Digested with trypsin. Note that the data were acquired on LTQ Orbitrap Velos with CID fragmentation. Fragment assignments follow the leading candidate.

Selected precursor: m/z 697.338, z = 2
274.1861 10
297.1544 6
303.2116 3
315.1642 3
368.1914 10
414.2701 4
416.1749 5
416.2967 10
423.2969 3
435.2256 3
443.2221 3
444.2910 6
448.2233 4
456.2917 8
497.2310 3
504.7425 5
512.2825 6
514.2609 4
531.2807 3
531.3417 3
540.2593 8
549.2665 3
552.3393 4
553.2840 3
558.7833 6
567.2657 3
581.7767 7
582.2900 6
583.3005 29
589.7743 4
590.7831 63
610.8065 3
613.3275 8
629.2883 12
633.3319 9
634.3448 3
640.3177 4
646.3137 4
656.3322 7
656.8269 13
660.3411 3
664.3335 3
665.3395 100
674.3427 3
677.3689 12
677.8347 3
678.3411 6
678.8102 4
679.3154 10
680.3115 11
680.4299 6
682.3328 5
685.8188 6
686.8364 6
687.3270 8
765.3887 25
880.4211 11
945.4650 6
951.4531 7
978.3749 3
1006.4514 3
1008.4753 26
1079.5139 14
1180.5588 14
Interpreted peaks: y2 +KR (303.2116), y3 +I (416.2967), y6 +SM(ox)D (765.3887), y7 +N(deam) (880.4211), y8 +A (951.4531), y9 +G (1008.4753), y9²⁺ (504.7425), y10 +A (1079.5139), y10²⁺ (540.2593), y11 +T (1180.5588), y11²⁺ (590.7831), y12²⁺ +V (640.3177), b3 +NVT (315.1642), b5 +AG (443.2221), b6 +A (514.2609), b7 +N(deam) (629.2883), b10 +SM(ox)D (978.3749), y5-H2O (660.3411), y11-CH4SO²⁺ (558.7833), y11-H2O²⁺ (581.7767), b3-H2O (297.1544), b4-H2O (368.1914), b6-NH3 (497.2310), precursor-CH4SO²⁺ (665.3395)
Candidate sequences:
1) NVTAGAN(deam)SM(ox)DIKR [high]
Modifications: deamidation on N7 and oxidation on M9
Calculated mass: 1392.6667 Da
Bonds covered: 9 of 12
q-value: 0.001